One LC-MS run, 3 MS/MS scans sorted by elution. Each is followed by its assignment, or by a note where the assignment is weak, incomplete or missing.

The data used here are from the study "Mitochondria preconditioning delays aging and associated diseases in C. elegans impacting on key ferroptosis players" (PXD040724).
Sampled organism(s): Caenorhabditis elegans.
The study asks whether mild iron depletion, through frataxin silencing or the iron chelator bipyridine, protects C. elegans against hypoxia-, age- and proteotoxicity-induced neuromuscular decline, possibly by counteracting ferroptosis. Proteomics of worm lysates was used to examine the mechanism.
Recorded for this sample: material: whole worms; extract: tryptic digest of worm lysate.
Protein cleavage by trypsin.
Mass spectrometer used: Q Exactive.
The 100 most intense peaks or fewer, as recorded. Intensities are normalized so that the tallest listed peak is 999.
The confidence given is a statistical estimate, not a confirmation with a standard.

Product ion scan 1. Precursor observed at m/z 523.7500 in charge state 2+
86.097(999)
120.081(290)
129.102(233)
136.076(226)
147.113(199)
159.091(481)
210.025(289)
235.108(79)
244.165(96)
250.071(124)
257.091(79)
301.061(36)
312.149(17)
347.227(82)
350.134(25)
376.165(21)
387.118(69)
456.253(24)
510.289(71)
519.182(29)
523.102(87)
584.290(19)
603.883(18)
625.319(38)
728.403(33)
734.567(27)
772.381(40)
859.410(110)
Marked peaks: 147.113 [y1 +K], 347.227 [y3 +SI], 510.289 [y4 +Y], 625.319 [y5 +D], 772.381 [y6 +F], 859.410 [y7 +S], 129.102 [y1-H2O], 235.108 [int. SF], 350.134 [int. SFD], 86.097 [Imm-L/I], 120.081 [Imm-F], 136.076 [Imm-Y], 159.091 [Imm-W]
Proposed peptide: WSFDYSIK selected as M+1 0.99
Chemical formula: C51H68N10O14; Share of listed intensity explained: 75%; Bond coverage: 6 of 7; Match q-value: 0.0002

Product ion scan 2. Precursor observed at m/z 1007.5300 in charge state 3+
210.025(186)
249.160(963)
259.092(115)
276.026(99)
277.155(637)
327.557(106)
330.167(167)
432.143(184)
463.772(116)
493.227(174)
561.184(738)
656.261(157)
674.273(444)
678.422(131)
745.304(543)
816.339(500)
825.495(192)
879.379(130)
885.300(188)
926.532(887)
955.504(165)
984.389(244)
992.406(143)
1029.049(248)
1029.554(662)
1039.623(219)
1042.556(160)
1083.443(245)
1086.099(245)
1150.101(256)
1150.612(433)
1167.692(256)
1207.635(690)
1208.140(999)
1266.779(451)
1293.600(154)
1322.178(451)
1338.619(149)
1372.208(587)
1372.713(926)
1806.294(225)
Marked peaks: 926.532 [y8], 463.772 [y8++], 1039.623 [y9 +L], 1167.692 [y10 +K], 1266.779 [y11 +V], 825.495 [y14++ +FHV], 1029.049 [y17++ +YED], 1150.101 [y19++ +EL], 1207.635 [y20++ +D], 1372.208 [y23++ +TDI], 277.155 [b2 +YL], 493.227 [b4 +TD], 249.160 [a2], 330.167 [int. LTD], 1029.554 [y17++ isotope], 1150.612 [y19++ isotope], 1208.140 [y20++ isotope], 1372.713 [y23++ isotope]
Proposed peptide: YLTDIDELYEDFHVVKLPLLEAEVR selected as M+1 0.90
Chemical formula: C140H215N31O43; Share of listed intensity explained: 61%; Bond coverage: 10 of 24

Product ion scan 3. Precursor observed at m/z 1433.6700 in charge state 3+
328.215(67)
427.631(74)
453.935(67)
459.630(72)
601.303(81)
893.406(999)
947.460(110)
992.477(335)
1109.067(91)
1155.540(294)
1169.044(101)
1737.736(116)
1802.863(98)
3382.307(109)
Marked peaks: 893.406 [y7], 992.477 [y8 +V], 1155.540 [y9 +Y], 947.460 [b8]
Proposed peptide: NADELFTRPDFSAASDIGWPDSFNSGVFVYVPNNETYR selected as M+1 0.50 or NADELFTRPDFSAASDIGWPDSFN[+0.9840]SGVFVYVPNNETYR 0.05